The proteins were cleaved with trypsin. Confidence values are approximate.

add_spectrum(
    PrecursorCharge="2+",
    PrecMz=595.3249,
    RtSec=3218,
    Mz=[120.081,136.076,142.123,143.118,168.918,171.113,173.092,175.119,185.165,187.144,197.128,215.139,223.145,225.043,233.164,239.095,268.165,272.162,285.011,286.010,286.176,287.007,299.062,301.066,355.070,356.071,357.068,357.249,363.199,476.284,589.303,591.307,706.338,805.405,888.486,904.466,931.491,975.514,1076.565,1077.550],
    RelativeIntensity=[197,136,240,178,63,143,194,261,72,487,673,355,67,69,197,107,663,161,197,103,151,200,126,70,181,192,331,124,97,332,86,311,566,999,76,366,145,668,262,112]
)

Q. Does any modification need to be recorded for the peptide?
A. No reportable modification.

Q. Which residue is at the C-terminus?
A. That is arginine (R).

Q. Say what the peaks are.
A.
m/z 175.119: y1 +R
m/z 363.199: y3 +TS
m/z 476.284: y4 +L
m/z 591.307: y5 +D
m/z 706.338: y6 +D
m/z 805.405: y7 +V
m/z 904.466: y8 +V
m/z 975.514: y9 +A
m/z 1076.565: y10 +T
m/z 215.139: b2 +IT
m/z 286.176: b3 +A
m/z 197.128: b2-H2O
m/z 268.165: b3-H2O
m/z 187.144: a2
m/z 143.118: int(AV-CO)
m/z 171.113: int(AV)
m/z 173.092: int(TA)
m/z 272.162: int(TAV)

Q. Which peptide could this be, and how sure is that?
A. ITAVVDDLTSR
Match confidence: very strong

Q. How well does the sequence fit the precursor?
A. The error is +0.2 ppm, given a calculated m/z of 595.3248.

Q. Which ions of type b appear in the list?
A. b2 and b3.

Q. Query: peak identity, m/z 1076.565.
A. m/z 1076.565: y10, the last 10 residues (TAVVDDLTSR), charge 1+.

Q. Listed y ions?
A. y1, y3, y4, y5, y6, y7, y8, y9 and y10.